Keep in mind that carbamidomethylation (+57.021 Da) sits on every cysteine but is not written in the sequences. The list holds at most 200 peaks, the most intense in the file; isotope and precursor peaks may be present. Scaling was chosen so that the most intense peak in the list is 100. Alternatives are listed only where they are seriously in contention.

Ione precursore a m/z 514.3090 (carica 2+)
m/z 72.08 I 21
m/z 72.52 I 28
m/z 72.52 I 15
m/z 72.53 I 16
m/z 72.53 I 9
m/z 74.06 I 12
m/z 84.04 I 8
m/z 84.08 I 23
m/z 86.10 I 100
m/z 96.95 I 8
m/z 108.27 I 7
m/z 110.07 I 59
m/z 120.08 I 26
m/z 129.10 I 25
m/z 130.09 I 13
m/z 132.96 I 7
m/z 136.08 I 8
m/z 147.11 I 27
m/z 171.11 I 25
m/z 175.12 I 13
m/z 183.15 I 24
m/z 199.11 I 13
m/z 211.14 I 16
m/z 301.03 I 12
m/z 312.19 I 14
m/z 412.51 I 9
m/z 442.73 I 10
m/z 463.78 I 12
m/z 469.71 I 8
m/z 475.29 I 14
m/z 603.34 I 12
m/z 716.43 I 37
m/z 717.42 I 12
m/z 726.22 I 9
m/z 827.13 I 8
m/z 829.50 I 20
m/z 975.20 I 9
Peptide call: TPIIQGSALK (secure)
Elemental formula: C46H82N12O14
Theoretical neutral mass: 1026.6073 Da
Error: -3.8 ppm
Matched intensity: 57%
Backbone bonds with an ion: 6 of 9
Protein: Elongation factor Tu (tufB, A0A0K2G9S8)
Residues: 173-182
Interpreted peaks:
ion	m/z
a1	74.06
Q-NH3 immonium	84.04
K-NH3 immonium	84.08
L/I immonium	86.10
y1-H2O	129.10
y1-NH3	130.09
y1	147.11
a2	171.11
int PI-CO	183.15
b2	199.11
int PI	211.14
b3	312.19
y9(2+)	463.78
y5	475.29
y6	603.34
y7	716.43
y8	829.50

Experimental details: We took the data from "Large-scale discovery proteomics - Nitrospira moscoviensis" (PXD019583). Species of origin: Nitrospira moscoviensis. Sample conditions: run type: fraction series; strain: M-1; genome: NZ_CP011801.1; material: cells; medium: NOB mineral salts medium with nitrite; setting: membrane bioreactor, steady state; extract: soluble protein fraction, high pH reversed-phase fractionated; fraction: high pH fraction 6. Cleavage enzyme: trypsin. Acquisition was done on Q Exactive.